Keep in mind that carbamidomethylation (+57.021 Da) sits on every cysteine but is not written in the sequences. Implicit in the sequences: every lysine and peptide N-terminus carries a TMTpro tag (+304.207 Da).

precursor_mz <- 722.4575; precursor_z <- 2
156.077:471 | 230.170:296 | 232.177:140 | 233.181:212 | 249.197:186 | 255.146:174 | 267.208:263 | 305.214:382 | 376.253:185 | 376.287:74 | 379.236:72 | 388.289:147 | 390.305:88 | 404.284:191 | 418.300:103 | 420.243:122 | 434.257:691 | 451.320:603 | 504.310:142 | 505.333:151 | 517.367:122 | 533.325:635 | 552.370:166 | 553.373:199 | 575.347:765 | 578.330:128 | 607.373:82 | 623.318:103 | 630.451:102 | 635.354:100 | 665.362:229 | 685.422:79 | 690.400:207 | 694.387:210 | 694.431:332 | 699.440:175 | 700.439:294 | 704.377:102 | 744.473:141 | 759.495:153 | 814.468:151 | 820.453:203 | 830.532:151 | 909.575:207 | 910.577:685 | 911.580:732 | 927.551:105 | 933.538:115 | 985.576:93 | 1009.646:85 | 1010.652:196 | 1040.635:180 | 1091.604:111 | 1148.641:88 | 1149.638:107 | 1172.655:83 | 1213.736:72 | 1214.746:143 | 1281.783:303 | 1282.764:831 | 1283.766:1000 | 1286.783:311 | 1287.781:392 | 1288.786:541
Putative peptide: VLIEAYK (prob. 0.85)
PTMs: only the fixed ones; Molecular formula: C56[13C]14H116N10[15N]4O17; Calculated monoisotopic mass: 1442.8994 Da; Bonds covered: 6 of 6; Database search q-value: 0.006; Measured neutral mass: 1442.900 Da
Marked peaks:
ion	m/z
y_1	451.320
y_3	685.422
y_4	814.468
y_5	927.551
y_6	1040.635
b_1	404.284
b_2	517.367
b_3	630.451
b_4	759.495
b_5	830.532
a_1	376.287
cleaved tag	305.214

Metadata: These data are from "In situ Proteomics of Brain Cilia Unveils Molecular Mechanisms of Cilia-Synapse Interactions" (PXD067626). Taxon: Mus musculus. Conditions of this sample: extract: streptavidin-enriched biotinylated proteins; fraction: fraction 8. The digest was prepared with trypsin. The fragments were produced by HCD.